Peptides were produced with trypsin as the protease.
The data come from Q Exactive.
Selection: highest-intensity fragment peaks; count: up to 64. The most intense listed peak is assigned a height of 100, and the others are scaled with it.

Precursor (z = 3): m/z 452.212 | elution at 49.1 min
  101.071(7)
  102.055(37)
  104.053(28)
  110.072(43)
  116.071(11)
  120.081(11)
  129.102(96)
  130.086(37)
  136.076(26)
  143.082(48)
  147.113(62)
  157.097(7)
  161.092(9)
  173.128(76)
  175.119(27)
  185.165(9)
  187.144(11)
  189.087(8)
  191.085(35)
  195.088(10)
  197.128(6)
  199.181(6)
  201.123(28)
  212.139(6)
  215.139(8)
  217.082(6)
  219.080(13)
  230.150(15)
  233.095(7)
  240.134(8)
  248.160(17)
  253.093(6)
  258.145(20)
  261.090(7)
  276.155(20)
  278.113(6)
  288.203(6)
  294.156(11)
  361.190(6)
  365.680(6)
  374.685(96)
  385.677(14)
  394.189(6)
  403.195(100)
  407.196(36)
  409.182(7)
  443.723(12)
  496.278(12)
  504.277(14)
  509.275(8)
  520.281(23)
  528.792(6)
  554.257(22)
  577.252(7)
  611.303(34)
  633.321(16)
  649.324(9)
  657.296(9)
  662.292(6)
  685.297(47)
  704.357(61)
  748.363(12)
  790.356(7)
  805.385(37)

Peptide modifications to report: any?
None to report.

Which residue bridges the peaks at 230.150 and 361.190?
Taking the difference yields 131.040, in agreement with methionine (M), residue mass 131.040.

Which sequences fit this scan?
TKMTDEEIMEK (99%)

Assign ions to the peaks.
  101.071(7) ?
  102.055(37) immonium E
  104.053(28) immonium M
  110.072(43) ?
  116.071(11) ?
  120.081(11) ?
  129.102(96) y1-H2O
  130.086(37) y1-NH3
  136.076(26) ?
  143.082(48) ?
  147.113(62) y1
  157.097(7) ?
  161.092(9) ?
  173.128(76) ?
  175.119(27) ?
  185.165(9) ?
  187.144(11) ?
  189.087(8) ?
  191.085(35) ?
  195.088(10) ?
  197.128(6) ?
  199.181(6) ?
  201.123(28) ?
  212.139(6) b2-H2O
  215.139(8) ?
  217.082(6) ?
  219.080(13) ?
  230.150(15) b2
  233.095(7) ?
  240.134(8) ?
  248.160(17) ?
  253.093(6) ?
  258.145(20) y2-H2O
  261.090(7) ?
  276.155(20) y2
  278.113(6) ?
  288.203(6) ?
  294.156(11) ?
  361.190(6) b3
  365.680(6) ?
  374.685(96) ?
  385.677(14) ?
  394.189(6) ?
  403.195(100) ?
  407.196(36) y3
  409.182(7) ?
  443.723(12) ?
  496.278(12) ?
  504.277(14) ?
  509.275(8) ?
  520.281(23) y4
  528.792(6) ?
  554.257(22) ?
  577.252(7) ?
  611.303(34) ?
  633.321(16) ?
  649.324(9) y5
  657.296(9) ?
  662.292(6) ?
  685.297(47) ?
  704.357(61) ?
  748.363(12) ?
  790.356(7) ?
  805.385(37) ?